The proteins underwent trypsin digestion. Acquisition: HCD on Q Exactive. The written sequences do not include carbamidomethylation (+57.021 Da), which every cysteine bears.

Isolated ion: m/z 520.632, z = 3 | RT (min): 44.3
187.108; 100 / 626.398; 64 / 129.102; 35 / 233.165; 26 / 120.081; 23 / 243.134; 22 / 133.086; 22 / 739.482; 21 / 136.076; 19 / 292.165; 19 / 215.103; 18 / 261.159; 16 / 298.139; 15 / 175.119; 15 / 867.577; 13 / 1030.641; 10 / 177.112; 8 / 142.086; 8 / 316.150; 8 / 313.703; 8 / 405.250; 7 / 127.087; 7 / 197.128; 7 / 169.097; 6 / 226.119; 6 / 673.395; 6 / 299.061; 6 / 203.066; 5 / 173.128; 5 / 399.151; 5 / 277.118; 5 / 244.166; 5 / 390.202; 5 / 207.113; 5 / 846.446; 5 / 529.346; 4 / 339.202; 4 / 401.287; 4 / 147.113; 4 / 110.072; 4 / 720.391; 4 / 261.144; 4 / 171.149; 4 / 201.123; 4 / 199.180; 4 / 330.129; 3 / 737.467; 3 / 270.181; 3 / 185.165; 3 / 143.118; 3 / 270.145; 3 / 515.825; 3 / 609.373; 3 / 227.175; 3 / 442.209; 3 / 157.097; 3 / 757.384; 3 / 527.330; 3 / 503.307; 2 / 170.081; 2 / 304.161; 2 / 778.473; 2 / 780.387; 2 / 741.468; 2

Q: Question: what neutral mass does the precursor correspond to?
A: M = (m/z − 1.00728) × 3 = 1558.874 Da.

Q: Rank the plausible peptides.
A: DVDSIYKIPQLIR
Chance of being right: 0.99

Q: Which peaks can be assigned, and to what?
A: a2 at 187.108, y5 at 626.398, y6 at 739.482, imm(Y) at 136.076, YK internal at 292.165, b2 at 215.103, DSI-H2O internal at 298.139, y1 at 175.119, y7 at 867.577, y8 at 1030.641, DSI internal at 316.150, y5++ at 313.703, IYK internal at 405.250, PQ internal at 226.119, y11++ at 673.395, DS internal at 203.066, SI-CO internal at 173.128, b4-H2O at 399.151, y4 at 529.346, IPQ internal at 339.202, y3 at 401.287, SI internal at 201.123, LI-CO internal at 199.180, b3 at 330.129, y8++ at 515.825, y5-NH3 at 609.373, LI internal at 227.175

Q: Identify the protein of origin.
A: CTP synthase (pyrG, B6EKL9), residues 240 to 252.

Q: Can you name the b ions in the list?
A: b2 and b3.

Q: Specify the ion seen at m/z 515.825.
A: m/z 515.825 is assigned as y8++, that is, the last 8 residues (YKIPQLIR), charge 2+.